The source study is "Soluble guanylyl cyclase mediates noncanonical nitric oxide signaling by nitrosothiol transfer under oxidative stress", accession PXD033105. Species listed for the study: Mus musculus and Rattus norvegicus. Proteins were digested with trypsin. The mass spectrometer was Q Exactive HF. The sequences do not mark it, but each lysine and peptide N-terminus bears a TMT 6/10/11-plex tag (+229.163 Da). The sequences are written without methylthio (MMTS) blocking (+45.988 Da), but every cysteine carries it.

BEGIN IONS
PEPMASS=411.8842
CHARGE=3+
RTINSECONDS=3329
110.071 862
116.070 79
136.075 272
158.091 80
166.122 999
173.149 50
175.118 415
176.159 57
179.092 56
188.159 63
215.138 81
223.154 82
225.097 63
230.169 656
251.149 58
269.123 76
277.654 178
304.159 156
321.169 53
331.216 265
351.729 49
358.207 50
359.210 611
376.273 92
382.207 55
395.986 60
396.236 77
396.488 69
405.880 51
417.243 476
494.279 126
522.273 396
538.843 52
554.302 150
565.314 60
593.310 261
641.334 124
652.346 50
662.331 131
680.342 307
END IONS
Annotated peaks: 175.118 (y1 +R), 304.159 (y2 +E), 417.243 (y3 +L), 554.302 (y4 +H), 277.654 (y4(2+)), 641.334 (y5 +S), 321.169 (y5(2+)), 359.210 (b1 +E), 522.273 (b2 +Y), 593.310 (b3 +A), 680.342 (b4 +S), 158.091 (y1-NH3), 662.331 (b4-H2O), 331.216 (a1), 494.279 (a2), 565.314 (a3), 652.346 (a4), 405.880 (parent-H2O(3+)), 223.154 (HL-CO internal), 225.097 (SH internal), 251.149 (HL internal), 110.071 (immonium H), 136.075 (immonium Y), 230.169 (cleaved tag)
Putative peptide: EYASHLER
Certainty: very strong, 99%
Modified residues: only the fixed ones | Formula: C51[13C]4H85N14[15N]O17 | Calculated monoisotopic mass: 1232.6352 Da | Precursor error: -3.6 ppm | Bond coverage: 7 of 7 | Neutral mass: 1232.631 Da | Order not shown by the fragments: none